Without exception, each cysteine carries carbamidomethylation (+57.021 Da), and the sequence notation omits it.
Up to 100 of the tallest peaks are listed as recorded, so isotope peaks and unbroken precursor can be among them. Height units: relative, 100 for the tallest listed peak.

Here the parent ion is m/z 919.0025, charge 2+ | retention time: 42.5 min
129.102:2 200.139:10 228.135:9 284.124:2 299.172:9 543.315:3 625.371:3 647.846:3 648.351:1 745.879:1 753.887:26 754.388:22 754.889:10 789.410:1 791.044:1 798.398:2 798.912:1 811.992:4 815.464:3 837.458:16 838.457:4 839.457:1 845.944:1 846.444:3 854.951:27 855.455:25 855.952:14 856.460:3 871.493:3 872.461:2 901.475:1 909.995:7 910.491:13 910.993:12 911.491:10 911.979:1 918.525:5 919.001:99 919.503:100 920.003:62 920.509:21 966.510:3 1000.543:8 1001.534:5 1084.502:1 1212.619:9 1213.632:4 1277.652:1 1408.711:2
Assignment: NIAIGRPDEATRPDALK [firm, 99%]
Calculated monoisotopic mass: 1835.9854 Da; Precursor mass error: +2.8 ppm; Observed mass: 1835.990 Da
Matched peaks: precursor 2+ iso1 at 919.503, precursor 2+ at 919.001, precursor 2+ iso2 at 920.003, b14 2+ at 753.887, b14 2+ iso1 at 754.388, precursor 2+ iso3 at 920.509, b8 at 837.458, precursor-NH3 2+ at 910.491, precursor-NH3 2+ iso1 at 910.993, b14 2+ iso2 at 754.889, precursor-NH3 2+ iso2 at 911.491, a2 at 200.139, b2 at 228.135, y11 at 1212.619, b3 at 299.172, y9 at 1000.543, precursor-H2O 2+ at 909.995, b8 iso1 at 838.457, y11 iso1 at 1213.632, b6 at 625.371, b12 2+ at 647.846, y5 at 543.315, y8 at 871.493, b9 at 966.510, internal PDA at 284.124, y13-NH3 at 1408.711, y1-H2O at 129.102, b16 2+ at 845.944, b15 2+ at 789.410, b12-NH3 at 1277.652, b8 iso2 at 839.457, b12 2+ iso1 at 648.351

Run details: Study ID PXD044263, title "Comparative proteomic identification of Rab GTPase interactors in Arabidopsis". The sample material stems from Arabidopsis thaliana. Conditions of this sample: strain: Col-0; material: roots; treatment: naphthyl acetic acid; dose: 5 µM; time: 3 days after treatment (17 days growth); medium: 0.3x Murashige and Skoog, 1% sucrose, liquid; extract: anti-GFP co-immunoprecipitation of crosslinked microsomes. Proteolysis was carried out with trypsin. Recorded on Q Exactive.